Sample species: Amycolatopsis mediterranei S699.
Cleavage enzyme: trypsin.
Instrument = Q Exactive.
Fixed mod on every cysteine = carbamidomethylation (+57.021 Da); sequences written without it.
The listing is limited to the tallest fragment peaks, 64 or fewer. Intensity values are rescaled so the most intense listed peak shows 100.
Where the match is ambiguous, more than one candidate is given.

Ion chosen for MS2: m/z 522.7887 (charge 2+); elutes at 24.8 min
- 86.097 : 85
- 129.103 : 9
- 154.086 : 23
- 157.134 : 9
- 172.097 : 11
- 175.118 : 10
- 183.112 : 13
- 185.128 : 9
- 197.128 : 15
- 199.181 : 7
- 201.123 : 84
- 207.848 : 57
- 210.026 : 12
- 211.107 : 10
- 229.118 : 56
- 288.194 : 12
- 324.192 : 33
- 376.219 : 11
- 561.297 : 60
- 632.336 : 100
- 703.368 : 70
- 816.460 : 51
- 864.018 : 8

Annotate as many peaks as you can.
  376.219 y4
  561.297 y6
  632.336 y7
  703.368 y8
  816.460 y9
  229.118 b2
  129.103 y1-H2O
  211.107 b2-H2O
  324.192 b3-H2O
  201.123 a2
  157.134 int LA-CO
  185.128 int LA
  86.097 Imm-L/I

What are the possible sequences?
- EVLAAGQGTAK | 0.99

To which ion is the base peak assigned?
m/z 632.336: y7, the last 7 residues (AGQGTAK), charge 1+.

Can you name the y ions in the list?
y4, y6, y7, y8 and y9.